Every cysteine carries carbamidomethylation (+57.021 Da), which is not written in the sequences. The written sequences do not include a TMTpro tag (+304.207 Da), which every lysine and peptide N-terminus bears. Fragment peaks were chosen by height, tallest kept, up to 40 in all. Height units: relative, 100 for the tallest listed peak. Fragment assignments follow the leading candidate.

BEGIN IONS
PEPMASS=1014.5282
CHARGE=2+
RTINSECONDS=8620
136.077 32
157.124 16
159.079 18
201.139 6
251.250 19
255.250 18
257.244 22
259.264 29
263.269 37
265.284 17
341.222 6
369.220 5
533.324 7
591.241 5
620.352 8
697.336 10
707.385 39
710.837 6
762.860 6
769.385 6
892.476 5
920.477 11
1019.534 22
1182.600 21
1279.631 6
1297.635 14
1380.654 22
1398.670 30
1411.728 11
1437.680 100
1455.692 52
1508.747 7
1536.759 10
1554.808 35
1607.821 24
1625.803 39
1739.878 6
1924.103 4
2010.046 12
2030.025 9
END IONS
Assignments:
m/z 533.324: b2 +DL
m/z 620.352: b3 +S
m/z 707.385: b4 +S
m/z 1019.534: b7 +PSQ
m/z 1182.600: b8 +Y
m/z 1297.635: b9 +D
m/z 1398.670: b10 +T
m/z 1455.692: b11 +G
m/z 1625.803: b13 +VA
m/z 1279.631: b9-H2O
m/z 1380.654: b10-H2O
m/z 1437.680: b11-H2O
m/z 1536.759: b12-H2O
m/z 591.241: int. PSQYD
m/z 136.077: imm. Y
Best candidate: DLSSPSQYDTGVALTGL - 99%
PTMs: only the fixed ones
Molecular formula: C82[13C]7H143N19[15N]2O32
Cleavages seen: 9 of 16
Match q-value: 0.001
Neutral mass: 2027.042 Da
Peptide ends: one end was not made by the enzyme

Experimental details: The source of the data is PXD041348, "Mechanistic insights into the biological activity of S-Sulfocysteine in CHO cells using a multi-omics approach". Sample from Cricetulus griseus. Experimental condition: run type: fraction series; strain: CHO-K1 GS; material: cells; extract: tryptic peptides, high pH reversed-phase fraction; fraction: fraction 2. Enzyme used for proteolysis: trypsin. Data were collected on timsTOF Pro.